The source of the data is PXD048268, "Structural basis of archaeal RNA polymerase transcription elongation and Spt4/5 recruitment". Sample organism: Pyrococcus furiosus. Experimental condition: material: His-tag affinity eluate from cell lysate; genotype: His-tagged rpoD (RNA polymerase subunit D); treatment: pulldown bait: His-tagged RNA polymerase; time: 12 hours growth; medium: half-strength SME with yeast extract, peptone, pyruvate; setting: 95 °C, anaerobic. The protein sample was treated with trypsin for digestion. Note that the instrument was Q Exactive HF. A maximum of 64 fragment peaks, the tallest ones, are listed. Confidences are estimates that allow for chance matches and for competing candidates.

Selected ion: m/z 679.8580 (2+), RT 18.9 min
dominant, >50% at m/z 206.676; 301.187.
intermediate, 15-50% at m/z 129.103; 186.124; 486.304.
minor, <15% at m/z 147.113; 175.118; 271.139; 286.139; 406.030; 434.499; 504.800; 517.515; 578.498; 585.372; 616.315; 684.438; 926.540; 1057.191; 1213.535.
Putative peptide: GDLM[+15.9949]AGNVVGKPGK, firm
Mods: oxidation on M4
Error: -0.7 ppm
Organism: Pyrococcus furiosus
Stretches of unproven order: G1-L3, A5-N7, G10-K11, P12-G13
Matched peaks: 301.187 y3 | 486.304 y5 | 129.103 y1-H2O | 186.124 y2-H2O | 147.113 y1 | 286.139 b3 | 585.372 y6 | 271.139 internal-GNV | 684.438 y7 | 926.540 y10